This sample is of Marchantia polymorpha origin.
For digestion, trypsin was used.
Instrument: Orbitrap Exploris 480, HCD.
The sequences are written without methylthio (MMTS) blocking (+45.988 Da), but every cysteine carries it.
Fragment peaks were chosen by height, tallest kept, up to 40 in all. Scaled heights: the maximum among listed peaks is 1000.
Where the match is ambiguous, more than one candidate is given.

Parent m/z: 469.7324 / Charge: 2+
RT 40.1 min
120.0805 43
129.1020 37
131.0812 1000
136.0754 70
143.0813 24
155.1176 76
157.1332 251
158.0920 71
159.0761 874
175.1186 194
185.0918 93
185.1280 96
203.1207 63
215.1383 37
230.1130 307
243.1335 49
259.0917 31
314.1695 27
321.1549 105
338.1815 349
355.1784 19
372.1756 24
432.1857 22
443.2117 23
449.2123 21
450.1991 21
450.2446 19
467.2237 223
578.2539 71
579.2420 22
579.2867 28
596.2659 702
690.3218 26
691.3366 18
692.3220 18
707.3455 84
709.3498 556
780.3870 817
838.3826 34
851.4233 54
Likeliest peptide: SAALEEYR 99%
Precursor mass error: -0.3 ppm; Backbone bonds with an ion: 7 of 7; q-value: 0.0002
Peak assignments: 175.1186 [y(1)] | 338.1815 [y(2)] | 467.2237 [y(3)] | 596.2659 [y(4)] | 709.3498 [y(5)] | 355.1784 [y(5)(2+)] | 780.3870 [y(6)] | 851.4233 [y(7)] | 159.0761 [b(2)] | 230.1130 [b(3)] | 158.0920 [y(1)-NH3] | 321.1549 [y(2)-NH3] | 449.2123 [y(3)-H2O] | 450.1991 [y(3)-NH3] | 578.2539 [y(4)-H2O] | 579.2420 [y(4)-NH3] | 691.3366 [y(5)-H2O] | 692.3220 [y(5)-NH3] | 131.0812 [a(2)] | 143.0813 [AA internal] | 157.1332 [AL-CO internal] | 185.1280 [AL internal] | 215.1383 [LE-CO internal] | 243.1335 [LE internal] | 259.0917 [EE internal] | 314.1695 [ALE internal] | 372.1756 [LEE internal] | 443.2117 [ALEE internal] | 136.0754 [imm Y]